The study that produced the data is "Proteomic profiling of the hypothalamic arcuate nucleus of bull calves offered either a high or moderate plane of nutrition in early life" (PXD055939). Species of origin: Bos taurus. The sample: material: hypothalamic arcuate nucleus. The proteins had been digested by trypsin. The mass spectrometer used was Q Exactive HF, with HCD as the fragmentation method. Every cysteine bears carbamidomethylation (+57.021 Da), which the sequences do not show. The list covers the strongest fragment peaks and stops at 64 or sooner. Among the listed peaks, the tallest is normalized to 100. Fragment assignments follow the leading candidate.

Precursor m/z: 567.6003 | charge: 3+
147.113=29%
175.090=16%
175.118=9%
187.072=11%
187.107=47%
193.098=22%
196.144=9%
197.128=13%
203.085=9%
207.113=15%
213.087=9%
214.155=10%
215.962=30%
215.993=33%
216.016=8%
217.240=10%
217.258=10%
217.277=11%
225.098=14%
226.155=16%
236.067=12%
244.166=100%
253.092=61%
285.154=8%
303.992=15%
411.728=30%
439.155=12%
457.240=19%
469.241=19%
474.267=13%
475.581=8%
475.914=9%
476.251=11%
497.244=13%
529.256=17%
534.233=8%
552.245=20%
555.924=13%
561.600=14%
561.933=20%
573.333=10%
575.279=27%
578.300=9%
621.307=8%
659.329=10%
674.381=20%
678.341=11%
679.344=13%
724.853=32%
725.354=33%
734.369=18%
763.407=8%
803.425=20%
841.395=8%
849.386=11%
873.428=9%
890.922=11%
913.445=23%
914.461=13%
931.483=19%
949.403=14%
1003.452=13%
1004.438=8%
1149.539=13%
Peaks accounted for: 147.113 is y1, 411.728 is y7 2+, 469.241 is y8 2+, 1149.539 is y10, 575.279 is y10 2+, 724.853 is y13 2+, 529.256 is y14 3+, 253.092 is b2, 439.155 is b4, 552.245 is b5, 534.233 is b5-H2O, 225.098 is a2, 561.600 is parent-H2O 3+, 561.933 is parent-H2O 3+ isotope, 725.354 is y13 2+ isotope
Sequence: DHGELPN[Deamidated]DGRFTVDK (80%)